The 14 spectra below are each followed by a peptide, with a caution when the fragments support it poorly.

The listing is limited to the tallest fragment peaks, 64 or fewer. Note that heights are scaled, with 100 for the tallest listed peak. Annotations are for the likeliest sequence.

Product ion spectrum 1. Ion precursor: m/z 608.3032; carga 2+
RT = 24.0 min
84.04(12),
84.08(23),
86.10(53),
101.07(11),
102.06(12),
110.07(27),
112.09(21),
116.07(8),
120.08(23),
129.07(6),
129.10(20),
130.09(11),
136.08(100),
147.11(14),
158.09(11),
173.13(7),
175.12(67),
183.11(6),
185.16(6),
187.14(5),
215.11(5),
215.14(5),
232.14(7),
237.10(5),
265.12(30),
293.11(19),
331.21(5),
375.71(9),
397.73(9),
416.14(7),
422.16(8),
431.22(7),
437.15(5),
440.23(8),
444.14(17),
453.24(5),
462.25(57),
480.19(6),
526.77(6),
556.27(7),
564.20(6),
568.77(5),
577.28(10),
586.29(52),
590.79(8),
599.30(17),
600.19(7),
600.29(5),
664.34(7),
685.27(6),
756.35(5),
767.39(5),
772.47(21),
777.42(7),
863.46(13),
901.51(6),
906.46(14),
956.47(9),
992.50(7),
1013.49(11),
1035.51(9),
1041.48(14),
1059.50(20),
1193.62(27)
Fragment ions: y(1) = 175.12; y(2) = 232.14; y(3) = 331.21; y(7) = 772.47; y(8) 2+ = 462.25; y(9) 2+ = 526.77; b(2) = 293.11; b(3) = 444.14; b(5) = 685.27; b(9) = 1041.48; y(1)-NH3 = 158.09; y(2)-NH3 = 215.11; y(8)-NH3 = 906.46; y(8)-H2O 2+ = 453.24; y(9)-NH3 = 1035.51; a(2) = 265.12; a(3) = 416.14; a(9) = 1013.49; parent-H2O 2+ = 599.30; imm(E-H2O) = 84.04; imm(L/I) = 86.10; imm(Q) = 101.07; imm(E) = 102.06; imm(R-NH3) = 112.09; imm(Y) = 136.08
Leading candidate: YEELQVTVGR plus a sodium ion in place of a proton (+21.982 Da), site not determined
Certainty: fairly confident
Source protein: Keratin, type II cytoskeletal 2 epidermal (KRT2, P35908) | Residues: 375-384 | Protein's organism: Homo sapiens

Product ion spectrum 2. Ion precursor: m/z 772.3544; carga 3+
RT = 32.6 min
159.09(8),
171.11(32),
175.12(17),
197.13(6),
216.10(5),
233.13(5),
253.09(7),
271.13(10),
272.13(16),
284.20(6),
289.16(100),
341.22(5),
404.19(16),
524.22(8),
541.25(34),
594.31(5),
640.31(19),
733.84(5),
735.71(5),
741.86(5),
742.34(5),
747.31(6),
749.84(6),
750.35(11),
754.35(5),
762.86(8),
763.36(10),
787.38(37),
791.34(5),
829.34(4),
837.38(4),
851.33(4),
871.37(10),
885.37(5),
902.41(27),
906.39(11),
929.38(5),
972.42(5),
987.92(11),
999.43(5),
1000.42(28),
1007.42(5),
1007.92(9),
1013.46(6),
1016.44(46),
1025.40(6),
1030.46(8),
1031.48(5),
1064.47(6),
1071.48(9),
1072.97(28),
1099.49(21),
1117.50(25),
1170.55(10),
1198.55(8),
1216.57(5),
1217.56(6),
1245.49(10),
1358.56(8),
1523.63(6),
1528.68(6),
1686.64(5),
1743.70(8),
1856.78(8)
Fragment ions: y(1) = 175.12; y(2) = 289.16; y(3) = 404.19; y(4) = 541.25; y(4) 2+ = 271.13; y(5) = 640.31; y(6) = 787.38; y(7) = 902.41; y(8) = 1030.46; y(9) = 1117.50; y(10) = 1216.57; y(12) 2+ = 733.84; y(13) 2+ = 791.34; y(15) 2+ = 906.39; y(16) 2+ = 987.92; y(17) 2+ = 1016.44; y(18) 2+ = 1072.97; b(2) = 171.11; b(3) = 284.20; b(4) = 341.22; b(9) = 1000.42; b(10) = 1099.49; b(11) = 1198.55; b(14) = 1528.68; y(2)-NH3 = 272.13; y(4)-NH3 = 524.22; y(7)-NH3 = 885.37; y(8)-NH3 = 1013.46; y(17)-H2O 2+ = 1007.42; y(17)-NH3 2+ = 1007.92; y(18)-NH3 2+ = 1064.47; a(11) = 1170.55; internal-SQ = 216.10; internal-HD = 253.09; y(10) isotope = 1217.56
Leading candidate: GILGYTEDEVVSQDFVHDNR, carrying a sodium ion in place of a proton (+21.982 Da) at an undetermined site
Certainty: fairly confident
Source protein: Glyceraldehyde-3-phosphate dehydrogenase (PF3D7_1462800, Q8IKK7) | Residues: 275-294 | Protein's organism: Plasmodium falciparum

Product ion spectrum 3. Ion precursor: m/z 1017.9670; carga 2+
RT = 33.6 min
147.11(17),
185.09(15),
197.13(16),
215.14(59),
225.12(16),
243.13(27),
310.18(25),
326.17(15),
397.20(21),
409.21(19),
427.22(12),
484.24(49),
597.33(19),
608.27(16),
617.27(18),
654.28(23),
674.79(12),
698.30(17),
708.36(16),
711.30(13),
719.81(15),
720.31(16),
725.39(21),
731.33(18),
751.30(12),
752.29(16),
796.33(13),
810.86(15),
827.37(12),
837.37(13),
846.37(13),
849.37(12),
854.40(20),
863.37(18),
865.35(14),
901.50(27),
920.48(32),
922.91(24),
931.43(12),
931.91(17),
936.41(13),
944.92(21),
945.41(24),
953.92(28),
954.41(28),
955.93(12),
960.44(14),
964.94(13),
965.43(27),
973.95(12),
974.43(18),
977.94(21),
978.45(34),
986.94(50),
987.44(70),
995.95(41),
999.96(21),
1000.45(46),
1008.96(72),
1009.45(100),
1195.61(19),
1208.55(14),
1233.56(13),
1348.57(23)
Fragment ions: y(1) = 147.11; y(2) = 310.18; y(3) = 397.20; y(4) = 484.24; y(5) = 597.33; y(6) = 725.39; y(10) = 1195.61; y(11) = 1348.57; y(11) 2+ = 674.79; y(12) 2+ = 731.33; y(14) 2+ = 846.37; b(2) = 243.13; y(6)-NH3 = 708.36; y(14)-H2O 2+ = 837.37; y(16)-NH3 2+ = 944.92; b(2)-H2O = 225.12; b(3)-H2O = 326.17; b(4)-H2O = 427.22; a(2) = 215.14; parent-H2O 2+ = 1008.96; parent-NH3 2+ = 1009.45
Leading candidate: ELTTEIDNNIEQISSYK with a potassium ion in place of a proton (+37.956 Da); the site is not settled
Certainty: fairly confident
Source protein: Keratin, type I cytoskeletal 10 (KRT10, P13645) | Residues: 346-362 | Protein's organism: Homo sapiens

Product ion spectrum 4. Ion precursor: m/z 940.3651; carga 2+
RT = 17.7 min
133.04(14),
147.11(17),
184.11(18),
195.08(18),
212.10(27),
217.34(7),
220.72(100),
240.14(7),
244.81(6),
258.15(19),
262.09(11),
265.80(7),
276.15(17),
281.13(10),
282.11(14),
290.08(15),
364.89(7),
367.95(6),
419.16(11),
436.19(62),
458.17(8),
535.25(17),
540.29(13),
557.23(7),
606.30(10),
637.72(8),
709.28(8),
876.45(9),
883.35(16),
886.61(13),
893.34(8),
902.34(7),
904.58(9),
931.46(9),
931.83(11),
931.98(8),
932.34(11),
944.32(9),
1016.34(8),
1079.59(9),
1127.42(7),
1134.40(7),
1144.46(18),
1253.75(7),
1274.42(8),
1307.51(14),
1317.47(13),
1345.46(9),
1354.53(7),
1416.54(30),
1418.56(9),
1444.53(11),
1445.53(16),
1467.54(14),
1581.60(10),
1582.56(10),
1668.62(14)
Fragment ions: y(1) = 147.11; y(2) = 276.15; y(3) = 436.19; y(4) = 535.25; y(5) = 606.30; y(10) = 1144.46; y(11) = 1307.51; y(12) = 1467.54; y(13) = 1581.60; y(14) = 1668.62; y(15) 2+ = 883.35; b(2) = 212.10; b(8) = 944.32; b(11) = 1274.42; b(12) = 1345.46; b(13) = 1444.53; y(2)-H2O = 258.15; y(3)-NH3 = 419.16; y(10)-NH3 = 1127.42; b(2)-NH3 = 195.08; b(3)-H2O = 281.13; b(3)-NH3 = 282.11; a(2) = 184.11; a(13) = 1416.54; internal-C(cam)E-CO = 262.09; internal-C(cam)E = 290.08; imm(C(cam)) = 133.04; b(13) isotope = 1445.53
Leading candidate: NPSNC(cam)YGEESNAVC(cam)EK + a sodium ion in place of a proton (+21.982 Da) (site open)
Certainty: fairly confident
Source protein: Alpha-2-macroglobulin (A2M, Q7SIH1) | Residues: 274-289 | Protein's organism: Bos taurus

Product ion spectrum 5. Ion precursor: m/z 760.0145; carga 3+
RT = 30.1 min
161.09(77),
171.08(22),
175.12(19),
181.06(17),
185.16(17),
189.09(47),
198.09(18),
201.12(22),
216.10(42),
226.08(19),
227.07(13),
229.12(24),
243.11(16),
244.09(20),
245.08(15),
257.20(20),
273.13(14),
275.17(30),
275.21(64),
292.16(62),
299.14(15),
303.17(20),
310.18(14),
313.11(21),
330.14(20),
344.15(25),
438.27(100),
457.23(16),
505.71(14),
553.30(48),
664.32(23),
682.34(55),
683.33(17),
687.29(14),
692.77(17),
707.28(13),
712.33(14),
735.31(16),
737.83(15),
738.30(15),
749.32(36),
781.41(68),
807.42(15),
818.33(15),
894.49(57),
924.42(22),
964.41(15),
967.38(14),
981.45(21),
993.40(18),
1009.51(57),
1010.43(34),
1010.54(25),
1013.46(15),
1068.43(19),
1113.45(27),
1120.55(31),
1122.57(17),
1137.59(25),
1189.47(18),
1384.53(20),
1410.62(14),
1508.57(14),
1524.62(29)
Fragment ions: y(2) = 275.21; y(3) = 438.27; y(4) = 553.30; y(5) = 682.34; y(6) = 781.41; y(7) = 894.49; y(8) = 1009.51; y(9) = 1137.59; y(15) 2+ = 924.42; y(16) 2+ = 981.45; b(2) = 189.09; b(9) = 1010.43; b(12) = 1384.53; y(2)-H2O = 257.20; y(5)-H2O = 664.32; y(9)-NH3 = 1120.55; b(2)-H2O = 171.08; b(3)-H2O = 299.14; b(9)-NH3 = 993.40; a(2) = 161.09; internal-SQ-H2O = 198.09; internal-DL-CO = 201.12; internal-SQ = 216.10; internal-ED-H2O = 227.07; internal-DL = 229.12; internal-QN = 243.11; internal-QD = 244.09; internal-ED = 245.08; internal-YK = 292.16; internal-SQN = 330.14; internal-VED = 344.15; internal-DLVE = 457.23
Leading candidate: TSQNSELNNMQDLVEDYKK and a sodium ion in place of a proton (+21.982 Da), position not fixed by the fragments
Certainty: fairly confident
Source protein: Keratin, type II cytoskeletal 2 epidermal (KRT2, P35908) | Residues: 248-266 | Protein's organism: Homo sapiens

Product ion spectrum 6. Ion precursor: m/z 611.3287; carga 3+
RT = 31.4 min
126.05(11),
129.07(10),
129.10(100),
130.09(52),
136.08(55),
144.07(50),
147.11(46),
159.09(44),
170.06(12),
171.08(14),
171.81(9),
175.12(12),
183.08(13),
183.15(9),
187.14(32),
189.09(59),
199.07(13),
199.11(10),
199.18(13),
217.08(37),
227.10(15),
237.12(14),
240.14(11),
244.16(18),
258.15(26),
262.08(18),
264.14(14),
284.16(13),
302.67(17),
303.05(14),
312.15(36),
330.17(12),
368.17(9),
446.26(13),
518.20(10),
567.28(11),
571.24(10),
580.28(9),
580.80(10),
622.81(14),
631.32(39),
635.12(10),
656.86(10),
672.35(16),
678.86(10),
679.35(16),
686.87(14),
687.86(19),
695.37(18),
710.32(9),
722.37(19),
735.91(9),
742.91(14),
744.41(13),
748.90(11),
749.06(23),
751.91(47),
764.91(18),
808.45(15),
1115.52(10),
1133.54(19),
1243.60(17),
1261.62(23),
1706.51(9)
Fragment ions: y(1) = 147.11; y(4) = 446.26; y(6) = 672.35; y(11) = 1261.62; y(11) 2+ = 631.32; y(12) 2+ = 695.37; y(13) 2+ = 751.91; y(14) 2+ = 808.45; b(2) = 217.08; b(3) = 330.17; b(13) 2+ = 722.37; y(1)-H2O = 129.10; y(1)-NH3 = 130.09; y(2)-H2O = 258.15; y(11)-NH3 2+ = 622.81; y(13)-H2O 2+ = 742.91; b(2)-H2O = 199.07; b(3)-H2O = 312.15; a(2) = 189.09; internal-PE-CO = 199.11; internal-PE = 227.10
Leading candidate: DTIIKPLLVEPEGLEK + a calcium ion in place of two protons (+37.947 Da) (site open)
Certainty: fairly confident
Source protein: Alpha-2-macroglobulin (A2M, Q7SIH1) | Residues: 898-913 | Protein's organism: Bos taurus

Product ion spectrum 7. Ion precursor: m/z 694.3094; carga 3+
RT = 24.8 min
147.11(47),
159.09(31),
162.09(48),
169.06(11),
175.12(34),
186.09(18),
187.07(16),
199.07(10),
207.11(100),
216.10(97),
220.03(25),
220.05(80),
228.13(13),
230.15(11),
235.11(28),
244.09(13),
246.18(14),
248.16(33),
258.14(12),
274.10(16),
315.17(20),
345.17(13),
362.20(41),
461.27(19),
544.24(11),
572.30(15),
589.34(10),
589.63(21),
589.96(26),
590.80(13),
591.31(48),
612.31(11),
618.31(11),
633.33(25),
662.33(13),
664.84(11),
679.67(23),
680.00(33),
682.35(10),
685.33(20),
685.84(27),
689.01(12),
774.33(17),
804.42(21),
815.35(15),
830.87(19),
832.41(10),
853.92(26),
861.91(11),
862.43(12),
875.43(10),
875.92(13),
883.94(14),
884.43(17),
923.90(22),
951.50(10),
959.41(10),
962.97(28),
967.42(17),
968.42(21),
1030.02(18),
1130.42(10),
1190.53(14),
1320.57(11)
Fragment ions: y(1) = 147.11; y(2) = 248.16; y(3) = 362.20; y(4) = 461.27; y(5) = 589.34; y(7) = 804.42; y(8) = 951.50; y(13) 2+ = 774.33; y(14) 2+ = 830.87; y(16) 2+ = 923.90; y(17) 2+ = 967.42; b(2) = 235.11; b(10) = 1130.42; y(2)-H2O = 230.15; y(3)-NH3 = 345.17; y(5)-NH3 = 572.30; a(2) = 207.11; internal-SGE = 274.10; internal-VNT = 315.17
Leading candidate: FSGELNNEGC(cam)FSQQVNTK and a sodium ion in place of a proton (+21.982 Da), position not fixed by the fragments
Certainty: fairly confident
Source protein: Alpha-2-macroglobulin (A2M, Q7SIH1) | Residues: 290-307 | Protein's organism: Bos taurus

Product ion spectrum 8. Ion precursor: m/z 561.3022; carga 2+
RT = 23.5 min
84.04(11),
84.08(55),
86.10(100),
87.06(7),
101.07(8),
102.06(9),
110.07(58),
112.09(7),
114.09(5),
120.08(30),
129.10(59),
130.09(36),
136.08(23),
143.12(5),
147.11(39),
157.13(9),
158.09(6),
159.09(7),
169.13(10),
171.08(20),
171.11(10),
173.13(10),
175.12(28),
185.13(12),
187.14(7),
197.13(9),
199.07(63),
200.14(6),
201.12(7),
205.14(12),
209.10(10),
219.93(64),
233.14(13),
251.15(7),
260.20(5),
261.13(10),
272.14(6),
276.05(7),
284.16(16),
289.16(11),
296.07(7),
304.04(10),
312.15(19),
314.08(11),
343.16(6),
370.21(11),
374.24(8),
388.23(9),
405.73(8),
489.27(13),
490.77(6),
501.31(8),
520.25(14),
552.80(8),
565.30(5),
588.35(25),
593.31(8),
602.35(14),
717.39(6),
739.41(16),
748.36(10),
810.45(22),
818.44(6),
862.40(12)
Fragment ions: y(1) = 147.11; y(2) = 260.20; y(3) = 374.24; y(4) = 489.27; y(5) = 602.35; b(4) = 520.25; b(6) = 748.36; b(7) = 862.40; y(1)-H2O = 129.10; y(1)-NH3 = 130.09; internal-NID = 343.16; imm(E-H2O) = 84.04; imm(K-NH3) = 84.08; imm(L/I) = 86.10; imm(N) = 87.06; imm(E) = 102.06; imm(H) = 110.07
Leading candidate: (+26)-LHENIDNLK
Certainty: leaning
Competing matches: NYNKDINLK - doubtful

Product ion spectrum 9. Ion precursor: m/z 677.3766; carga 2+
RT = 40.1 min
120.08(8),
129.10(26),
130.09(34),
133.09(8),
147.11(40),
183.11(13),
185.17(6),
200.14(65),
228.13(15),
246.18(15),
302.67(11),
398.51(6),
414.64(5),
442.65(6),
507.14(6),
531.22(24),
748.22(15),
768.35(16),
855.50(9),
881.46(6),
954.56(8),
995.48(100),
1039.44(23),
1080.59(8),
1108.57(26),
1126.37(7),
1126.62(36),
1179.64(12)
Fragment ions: y(1) = 147.11; y(2) = 246.18; y(7) = 855.50; y(8) = 954.56; y(10) = 1126.62; b(2) = 228.13; b(9) = 995.48; b(10) = 1108.57; y(1)-H2O = 129.10; y(1)-NH3 = 130.09; a(2) = 200.14; imm(F) = 120.08
Leading candidate: NLGDVVLFDIVK plus a sodium ion in place of a proton (+21.982 Da), site not determined
Certainty: fairly confident
Source protein: L-lactate dehydrogenase (PF3D7_1324900, Q76NM3) | Residues: 27-38 | Protein's organism: Plasmodium falciparum

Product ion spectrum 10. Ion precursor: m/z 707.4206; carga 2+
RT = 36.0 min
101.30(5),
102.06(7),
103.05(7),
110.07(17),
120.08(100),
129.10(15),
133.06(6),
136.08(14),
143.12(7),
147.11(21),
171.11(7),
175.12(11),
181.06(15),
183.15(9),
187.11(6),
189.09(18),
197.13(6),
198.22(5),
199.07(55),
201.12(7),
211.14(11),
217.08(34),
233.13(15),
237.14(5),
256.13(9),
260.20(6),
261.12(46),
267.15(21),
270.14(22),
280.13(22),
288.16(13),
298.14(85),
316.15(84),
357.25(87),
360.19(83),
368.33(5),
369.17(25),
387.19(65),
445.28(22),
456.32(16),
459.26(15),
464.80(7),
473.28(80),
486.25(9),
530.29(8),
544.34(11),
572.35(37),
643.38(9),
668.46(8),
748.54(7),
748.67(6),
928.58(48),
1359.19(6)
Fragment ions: y(1) = 147.11; y(2) = 260.20; y(3) = 357.25; y(4) = 456.32; y(6) = 668.46; y(8) = 928.58; y(8) 2+ = 464.80; b(2) = 217.08; b(3) = 316.15; b(4) = 387.19; b(5) = 486.25; y(1)-H2O = 129.10; b(2)-H2O = 199.07; b(3)-H2O = 298.14; b(4)-H2O = 369.17; a(1) = 102.06; a(2) = 189.09; a(3) = 288.16; internal-VA-CO = 143.12; internal-VA = 171.11; internal-PL-CO = 183.15; internal-SV = 187.11; internal-VP = 197.13; internal-PL = 211.14; internal-PY-CO = 233.13; internal-PY = 261.12; internal-VPY = 360.19; internal-VPYV = 459.26; internal-PYVI = 473.28; internal-PYVIV = 572.35; imm(Y) = 136.08
Leading candidate: (ac)-SSVAVPYVIVPLK
Certainty: fairly confident
Formula: C68H112N14O18 | Precursor mass error: -0.9 ppm | Matched intensity: 74% | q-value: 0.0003 | Source protein: Complement C3 (C3, Q2UVX4) | Residues: 891-903 | Protein's organism: Bos taurus

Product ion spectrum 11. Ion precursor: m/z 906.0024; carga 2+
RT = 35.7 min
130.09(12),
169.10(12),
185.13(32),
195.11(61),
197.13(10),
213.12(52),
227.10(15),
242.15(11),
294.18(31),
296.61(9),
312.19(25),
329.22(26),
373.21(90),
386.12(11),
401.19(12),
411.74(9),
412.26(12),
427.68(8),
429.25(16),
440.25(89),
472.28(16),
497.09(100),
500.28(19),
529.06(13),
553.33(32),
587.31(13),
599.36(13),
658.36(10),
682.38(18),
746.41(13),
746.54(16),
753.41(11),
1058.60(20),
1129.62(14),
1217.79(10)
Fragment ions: y(3) = 373.21; y(4) = 472.28; y(10) = 1058.60; y(11) = 1129.62; b(2) = 213.12; b(3) = 312.19; b(4) = 440.25; b(5) = 553.33; b(6) = 682.38; b(7) = 753.41; y(1)-NH3 = 130.09; b(2)-H2O = 195.11; b(3)-H2O = 294.18; a(2) = 185.13; a(4) = 412.26; internal-PA = 169.10; internal-PE = 227.10; internal-QL = 242.15; internal-PAFL = 429.25; internal-PAFLA = 500.28; internal-PAFLAV = 599.36
Leading candidate: (+26)-VSVQLEASPAFLAVPEK
Certainty: fairly confident
Precursor mass error: +1.4 ppm | Matched intensity: 70% | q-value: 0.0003 | Source protein: Alpha-2-macroglobulin (A2M, Q7SIH1) | Residues: 826-842 | Protein's organism: Bos taurus

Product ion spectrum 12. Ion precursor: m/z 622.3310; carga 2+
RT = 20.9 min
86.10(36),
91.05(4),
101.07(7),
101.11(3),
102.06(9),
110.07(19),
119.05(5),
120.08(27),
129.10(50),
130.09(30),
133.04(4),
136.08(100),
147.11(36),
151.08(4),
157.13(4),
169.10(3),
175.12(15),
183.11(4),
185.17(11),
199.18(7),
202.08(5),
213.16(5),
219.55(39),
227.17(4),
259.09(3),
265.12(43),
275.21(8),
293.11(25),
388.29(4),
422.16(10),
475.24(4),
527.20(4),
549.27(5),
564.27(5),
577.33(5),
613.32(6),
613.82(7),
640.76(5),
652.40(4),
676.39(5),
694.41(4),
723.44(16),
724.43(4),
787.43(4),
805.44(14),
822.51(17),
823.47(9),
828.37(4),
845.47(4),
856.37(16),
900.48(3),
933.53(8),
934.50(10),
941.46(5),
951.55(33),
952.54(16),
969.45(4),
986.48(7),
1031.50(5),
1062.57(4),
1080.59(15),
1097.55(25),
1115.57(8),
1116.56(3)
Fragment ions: y(1) = 147.11; y(2) = 275.21; y(3) = 388.29; y(5) = 652.40; y(6) = 723.44; y(7) = 822.51; y(8) = 951.55; y(9) = 1080.59; b(2) = 293.11; b(3) = 422.16; b(7) = 856.37; b(8) = 969.45; b(9) = 1097.55; b(9) 2+ = 549.27; y(1)-H2O = 129.10; y(1)-NH3 = 130.09; y(8)-H2O = 933.53; y(9)-H2O = 1062.57; a(2) = 265.12; a(7) = 828.37; a(8) = 941.46; parent-NH3 2+ = 613.82; internal-EE = 259.09; imm(L/I) = 86.10; imm(K) = 101.11; imm(E) = 102.06; imm(Y) = 136.08
Leading candidate: YEEVALEIKK, carrying a sodium ion in place of a proton (+21.982 Da) at an undetermined site
Certainty: fairly confident
Source protein: Glyceraldehyde-3-phosphate dehydrogenase (PF3D7_1462800, Q8IKK7) | Residues: 258-267 | Protein's organism: Plasmodium falciparum

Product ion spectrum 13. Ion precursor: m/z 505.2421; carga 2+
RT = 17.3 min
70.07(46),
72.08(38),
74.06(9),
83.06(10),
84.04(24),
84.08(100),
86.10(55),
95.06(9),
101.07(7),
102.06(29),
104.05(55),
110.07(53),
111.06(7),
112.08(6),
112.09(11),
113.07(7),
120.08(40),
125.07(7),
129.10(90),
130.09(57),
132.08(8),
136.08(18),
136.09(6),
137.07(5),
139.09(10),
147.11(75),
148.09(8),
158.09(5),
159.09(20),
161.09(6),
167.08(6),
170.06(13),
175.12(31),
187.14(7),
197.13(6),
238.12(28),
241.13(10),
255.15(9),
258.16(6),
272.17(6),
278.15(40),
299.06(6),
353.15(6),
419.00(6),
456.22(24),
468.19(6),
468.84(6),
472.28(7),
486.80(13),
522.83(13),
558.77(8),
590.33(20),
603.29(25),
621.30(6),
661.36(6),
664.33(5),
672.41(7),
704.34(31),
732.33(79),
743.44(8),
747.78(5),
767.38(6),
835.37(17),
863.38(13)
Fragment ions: y(1) = 147.11; y(2) = 278.15; b(3) = 456.22; b(4) = 603.29; b(5) = 732.33; b(6) = 863.38; y(1)-H2O = 129.10; y(1)-NH3 = 130.09; a(5) = 704.34; imm(E-H2O) = 84.04; imm(K-NH3) = 84.08; imm(Q) = 101.07; imm(E) = 102.06; imm(M) = 104.05; imm(R-NH3) = 112.09; imm(F) = 120.08
Leading candidate: (ac)-RQEFEMK
Certainty: tentative

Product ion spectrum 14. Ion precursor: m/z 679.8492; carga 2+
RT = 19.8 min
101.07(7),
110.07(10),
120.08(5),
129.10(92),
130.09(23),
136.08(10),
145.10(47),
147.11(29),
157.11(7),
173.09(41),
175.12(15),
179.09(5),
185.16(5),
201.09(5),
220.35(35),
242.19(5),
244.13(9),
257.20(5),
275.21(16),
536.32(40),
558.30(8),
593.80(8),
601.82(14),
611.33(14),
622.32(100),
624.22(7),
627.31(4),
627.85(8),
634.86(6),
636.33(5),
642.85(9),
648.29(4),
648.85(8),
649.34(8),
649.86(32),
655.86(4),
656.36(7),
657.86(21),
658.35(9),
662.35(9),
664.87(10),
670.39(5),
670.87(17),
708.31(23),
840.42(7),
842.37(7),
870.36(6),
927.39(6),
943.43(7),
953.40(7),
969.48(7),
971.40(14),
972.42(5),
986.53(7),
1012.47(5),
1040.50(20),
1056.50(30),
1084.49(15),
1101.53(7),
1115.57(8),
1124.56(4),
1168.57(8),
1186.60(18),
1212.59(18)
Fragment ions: y(1) = 147.11; y(2) = 275.21; y(8) = 986.53; y(9) = 1115.57; y(10) = 1186.60; y(10) 2+ = 593.80; b(2) = 173.09; b(3) = 244.13; b(6) = 624.22; b(8) = 870.36; b(9) = 971.40; b(10) = 1084.49; b(11) = 1212.59; y(1)-H2O = 129.10; y(1)-NH3 = 130.09; y(2)-H2O = 257.20; b(9)-H2O = 953.40; a(2) = 145.10; a(8) = 842.37; a(10) = 1056.50; imm(F) = 120.08
Leading candidate: TAAENDFVTLKK and a sodium ion in place of a proton (+21.982 Da), position not fixed by the fragments
Certainty: fairly confident
Source protein: Keratin, type II cytoskeletal 2 epidermal (KRT2, P35908) | Residues: 276-287 | Protein's organism: Homo sapiens

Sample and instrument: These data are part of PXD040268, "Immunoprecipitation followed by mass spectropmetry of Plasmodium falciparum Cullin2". The biological source of the sample is Plasmodium falciparum 3D7. The sample: material: asexual blood-stage parasites (saponin-isolated); extract: anti-HA immunoprecipitate. Digestion enzyme: trypsin. Spectra were recorded on Q Exactive HF using HCD fragmentation.